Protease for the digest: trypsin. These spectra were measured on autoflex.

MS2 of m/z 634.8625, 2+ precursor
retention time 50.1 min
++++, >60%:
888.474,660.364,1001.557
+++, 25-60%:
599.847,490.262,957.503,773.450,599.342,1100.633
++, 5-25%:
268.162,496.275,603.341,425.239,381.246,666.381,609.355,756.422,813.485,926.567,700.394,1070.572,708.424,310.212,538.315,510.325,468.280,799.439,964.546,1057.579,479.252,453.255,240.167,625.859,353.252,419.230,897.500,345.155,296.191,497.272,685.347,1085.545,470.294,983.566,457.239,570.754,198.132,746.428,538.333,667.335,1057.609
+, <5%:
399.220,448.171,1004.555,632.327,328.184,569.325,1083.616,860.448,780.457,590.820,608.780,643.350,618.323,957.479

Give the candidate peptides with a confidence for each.
1. APVIDIGIANTGK - confident, 99%

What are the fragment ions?
a3 at 240.167, b3 at 268.162, internal PVI at 310.212, internal VID at 328.184, a4 at 353.252, b4 at 381.246, internal IDIG at 399.220, y4 at 419.230, internal PVID at 425.239, a5 at 468.280, y5 at 490.262, b5 at 496.275, y12^2 at 599.342, y6 at 603.341, b6 at 609.355, p-18^2 at 625.859, y7-17 at 643.350, y7 at 660.364, b7 at 666.381, y8-17 at 756.422, y8 at 773.450, y9 at 888.474, b10 at 964.546, y10-18 at 983.566, y10 at 1001.557, y11-17 at 1083.616, y11 at 1100.633
Probable co-eluting peptide: NVMILTNPVAAK (2+, m/z 635.86): b3 at 345.155, y7 at 700.394, y8 at 813.485, y9 at 926.567, y10 at 1057.609